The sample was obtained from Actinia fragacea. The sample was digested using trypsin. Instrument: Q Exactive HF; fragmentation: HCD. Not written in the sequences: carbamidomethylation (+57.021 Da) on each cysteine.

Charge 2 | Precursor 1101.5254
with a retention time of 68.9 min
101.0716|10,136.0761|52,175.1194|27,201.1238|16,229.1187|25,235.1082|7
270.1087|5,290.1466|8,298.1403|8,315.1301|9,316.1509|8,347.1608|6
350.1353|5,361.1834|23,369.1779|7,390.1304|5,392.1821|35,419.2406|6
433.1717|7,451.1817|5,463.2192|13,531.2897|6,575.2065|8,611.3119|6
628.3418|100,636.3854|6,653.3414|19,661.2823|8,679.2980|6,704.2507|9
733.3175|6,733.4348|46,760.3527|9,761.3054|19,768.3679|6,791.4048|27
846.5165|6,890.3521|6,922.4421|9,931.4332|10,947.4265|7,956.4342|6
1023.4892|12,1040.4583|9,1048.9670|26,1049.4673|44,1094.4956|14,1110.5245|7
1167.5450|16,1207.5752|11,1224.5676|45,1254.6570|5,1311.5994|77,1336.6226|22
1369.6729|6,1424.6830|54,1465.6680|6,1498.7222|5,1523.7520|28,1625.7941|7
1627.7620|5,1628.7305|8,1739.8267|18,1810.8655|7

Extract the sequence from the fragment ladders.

Precursor (2+) at m/z 1101.5254: neutral mass 2201.036 Da.

The y series is read from the C-terminus and starts from water plus a proton (19.018):
y1 175.1194: +156.1016 = R
y2 290.1466: +115.0272 = D
y3 361.1834: +71.0368 = A
y5 531.2897: +170.1063 = a gap that fits A + V, or G + L/I (order open)
y6 628.3418: +97.0521 = P
y7 791.4048: +163.0630 = Y
y8 922.4421: +131.0373 = M
y9 1023.4892: +101.0471 = T
y10 1110.5245: +87.0353 = S
y11 1167.5450: +57.0205 = G
y12 1224.5676: +57.0226 = G
y13 1311.5994: +87.0318 = S
y14 1424.6830: +113.0836 = L/I
y15 1523.7520: +99.0690 = V
y17 1739.8267: +216.0747 = a gap that fits D + T, or E + S (order open)
y18 1810.8655: +71.0388 = A
Difference between MH+ and the last y ion: 391.18 = an unresolved gap

b series from the N-terminal end, starting value H+ (1.007):
b2 229.1187: +228.1114 = a gap that fits D + L/I, or E + V, or M + P (order open)
b3 392.1821: +163.0634 = Y
b4 463.2192: +71.0371 = A
b6 679.2980: +216.0788 = a gap that fits D + T, or E + S (order open)

Reading, N- to C-terminus: [228.1114 Da]YA[216.0788 Da]VLSGGSTMYP[170.1063 Da]ADR (unresolved stretches are given as masses). Each L may be isoleucine.

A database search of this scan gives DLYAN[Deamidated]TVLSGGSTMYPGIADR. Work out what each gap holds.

The gap of 228.1114 is DL, calculated 228.111.
The gap of 216.0788 is N[Deamidated]T, calculated 216.075.
The gap of 170.1063 is GI, calculated 170.106.
The peptide's calculated mass is 2201.031 Da.

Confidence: fairly high
Identified fragments:
- 628.34: y6
- 1311.60: y13
- 1424.68: y14
- 136.08: Y immonium
- 1224.57: y12
- 392.18: b3
- 1523.75: y15
- 175.12: y1
- 791.40: y7
- 229.12: b2
- 361.18: y3
- 1739.83: y17
- 201.12: a2
- 1167.55: y11
- 463.22: b4
- 1023.49: y9
- 922.44: y8
- 760.35: b7-H2O
- 298.14: N[Deamidated]TV-H2O internal
- 290.15: y2
- 661.28: b6-H2O
- 316.15: N[Deamidated]TV internal
- 1810.87: y18
- 235.11: YA internal
- 1110.52: y10
- 531.29: y5
- 611.31: y6-NH3
- 679.30: b6
- 451.18: YAN[Deamidated]T internal
- 350.14: YAN[Deamidated] internal